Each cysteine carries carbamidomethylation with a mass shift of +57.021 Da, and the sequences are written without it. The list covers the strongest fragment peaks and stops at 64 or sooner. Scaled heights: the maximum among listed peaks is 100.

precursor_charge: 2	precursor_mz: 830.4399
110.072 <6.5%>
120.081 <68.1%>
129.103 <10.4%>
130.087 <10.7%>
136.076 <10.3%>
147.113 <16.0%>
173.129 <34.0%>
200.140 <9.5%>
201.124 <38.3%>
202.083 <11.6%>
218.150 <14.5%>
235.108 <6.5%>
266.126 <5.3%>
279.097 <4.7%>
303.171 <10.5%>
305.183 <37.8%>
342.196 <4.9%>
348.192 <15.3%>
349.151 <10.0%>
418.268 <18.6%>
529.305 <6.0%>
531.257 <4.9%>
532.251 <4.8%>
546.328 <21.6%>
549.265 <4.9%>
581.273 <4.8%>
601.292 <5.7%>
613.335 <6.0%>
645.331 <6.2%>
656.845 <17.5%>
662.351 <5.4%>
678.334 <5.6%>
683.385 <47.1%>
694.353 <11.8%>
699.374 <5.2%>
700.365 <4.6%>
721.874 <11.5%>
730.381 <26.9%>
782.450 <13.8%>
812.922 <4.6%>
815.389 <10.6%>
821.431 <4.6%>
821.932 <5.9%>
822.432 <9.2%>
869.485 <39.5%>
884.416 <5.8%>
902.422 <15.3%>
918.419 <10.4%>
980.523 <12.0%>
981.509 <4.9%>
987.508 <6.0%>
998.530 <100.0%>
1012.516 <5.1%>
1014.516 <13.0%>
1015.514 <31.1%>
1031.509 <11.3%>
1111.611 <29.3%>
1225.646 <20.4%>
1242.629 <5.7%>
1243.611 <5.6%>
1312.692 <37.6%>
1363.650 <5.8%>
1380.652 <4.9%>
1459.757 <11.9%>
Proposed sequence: SLFSNIESVHQISAK (0.99)
Molecular formula: C73H118N20O24; Theoretical neutral mass: 1658.8628 Da; Explained intensity: 79%; Source protein: Rho guanine nucleotide exchange factor 38 (ARHGEF38, Q9NXL2); Species: Homo sapiens; Order taken from the database: S1-L2
Peak identities: imm(H) at 110.072, imm(F) at 120.081, y1-H2O at 129.103, y1-NH3 at 130.087, y1 at 147.113, a2 at 173.129, y2-H2O at 200.140, b2 at 201.124, int. SN at 202.083, y2 at 218.150, int. FS at 235.108, int. HQ at 266.126, y3 at 305.183, b3 at 348.192, int. FSN at 349.151, y4 at 418.268, y5-NH3 at 529.305, b5-H2O at 531.257, y5 at 546.328, b5 at 549.265, y11^2+ at 613.335, b6-NH3 at 645.331, y12^2+ at 656.845, b6 at 662.351, y6 at 683.385, b13^2+ at 721.874, y13^2+ at 730.381, y7 at 782.450, prec-H2O^2+ at 821.431, prec-NH3^2+ at 821.932, prec-NH3^2+ iso1 at 822.432, y8 at 869.485, y9-H2O at 980.523, y9-NH3 at 981.509, y9 at 998.530, y10 at 1111.611, y11 at 1225.646, b11 at 1242.629, y12 at 1312.692, y13 at 1459.757

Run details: The sample was sourced from Homo sapiens. Fragmentation | HCD.